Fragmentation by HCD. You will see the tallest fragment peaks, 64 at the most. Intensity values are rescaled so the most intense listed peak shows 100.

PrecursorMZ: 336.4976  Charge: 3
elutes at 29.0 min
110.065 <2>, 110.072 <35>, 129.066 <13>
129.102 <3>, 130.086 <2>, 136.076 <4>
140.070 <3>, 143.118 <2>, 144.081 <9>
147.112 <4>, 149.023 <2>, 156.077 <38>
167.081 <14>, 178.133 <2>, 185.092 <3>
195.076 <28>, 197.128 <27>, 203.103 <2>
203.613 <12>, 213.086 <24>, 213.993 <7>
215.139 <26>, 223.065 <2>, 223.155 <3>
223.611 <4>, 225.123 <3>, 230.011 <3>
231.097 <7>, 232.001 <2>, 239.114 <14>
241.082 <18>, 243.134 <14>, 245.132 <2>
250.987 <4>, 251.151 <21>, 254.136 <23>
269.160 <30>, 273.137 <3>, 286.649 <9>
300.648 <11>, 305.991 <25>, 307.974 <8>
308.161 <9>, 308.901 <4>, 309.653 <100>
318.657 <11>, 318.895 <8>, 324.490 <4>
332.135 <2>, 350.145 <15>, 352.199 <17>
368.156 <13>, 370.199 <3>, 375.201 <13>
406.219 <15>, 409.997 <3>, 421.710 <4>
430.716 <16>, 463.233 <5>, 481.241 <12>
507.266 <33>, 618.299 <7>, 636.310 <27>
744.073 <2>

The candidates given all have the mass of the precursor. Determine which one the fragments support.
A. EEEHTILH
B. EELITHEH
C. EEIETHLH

Answer: C

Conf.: 0.99
Peak assignments: 110.072: immonium H; 156.077: y1; 203.613: y3 2+; 215.139: EI-CO internal; 225.123: EI-H2O internal; 231.097: a2; 239.114: TH internal; 241.082: b2-H2O; 243.134: EI internal; 245.132: y4-H2O 2+; 251.151: y2-H2O; 254.136: y4 2+; 269.160: y2; 309.653: y5-H2O 2+; 318.657: y5 2+; 350.145: ETH-H2O internal; 352.199: THL internal; 368.156: ETH internal; 375.201: y6 2+; 406.219: y3; 430.716: y7-H2O 2+; 481.241: IETH internal; 507.266: y4; 618.299: y5-H2O; 636.310: y5